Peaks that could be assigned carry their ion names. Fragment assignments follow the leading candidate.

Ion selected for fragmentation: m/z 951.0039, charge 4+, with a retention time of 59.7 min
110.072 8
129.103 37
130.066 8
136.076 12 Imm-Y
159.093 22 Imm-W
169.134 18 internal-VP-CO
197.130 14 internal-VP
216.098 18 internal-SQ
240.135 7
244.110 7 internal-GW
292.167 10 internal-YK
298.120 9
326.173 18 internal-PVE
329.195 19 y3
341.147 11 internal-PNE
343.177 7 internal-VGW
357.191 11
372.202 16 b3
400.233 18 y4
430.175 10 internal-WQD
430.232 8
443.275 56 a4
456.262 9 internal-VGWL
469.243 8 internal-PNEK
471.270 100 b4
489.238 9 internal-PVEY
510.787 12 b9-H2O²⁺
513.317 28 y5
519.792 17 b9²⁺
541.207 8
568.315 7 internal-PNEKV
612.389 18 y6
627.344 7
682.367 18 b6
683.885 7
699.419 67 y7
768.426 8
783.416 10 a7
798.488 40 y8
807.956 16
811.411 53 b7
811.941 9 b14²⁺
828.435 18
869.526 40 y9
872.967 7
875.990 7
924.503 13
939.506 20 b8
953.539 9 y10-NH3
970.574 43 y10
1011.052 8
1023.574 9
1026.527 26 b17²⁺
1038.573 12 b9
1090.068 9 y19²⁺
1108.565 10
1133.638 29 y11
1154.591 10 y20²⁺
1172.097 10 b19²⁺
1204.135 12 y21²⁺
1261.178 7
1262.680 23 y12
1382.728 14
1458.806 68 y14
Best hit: RSQVPNEKVGWLVEWQDYKPVEYTAVSVLAGPR
Confidence in the match: 0.99
Other possibilities: none in contention
Modified residues: none; Theoretical neutral mass: 3799.9686 Da; Cleavages seen: 21 of 32; Source protein: ADP-ribose pyrophosphatase, mitochondrial (NUDT9, Q9BW91); Protein positions: 77-109; Protein's organism: Homo sapiens; Precursor neutral mass: 3799.986 Da

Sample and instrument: The analysed material came from Homo sapiens. The technique used to fragment the peptides was HCD.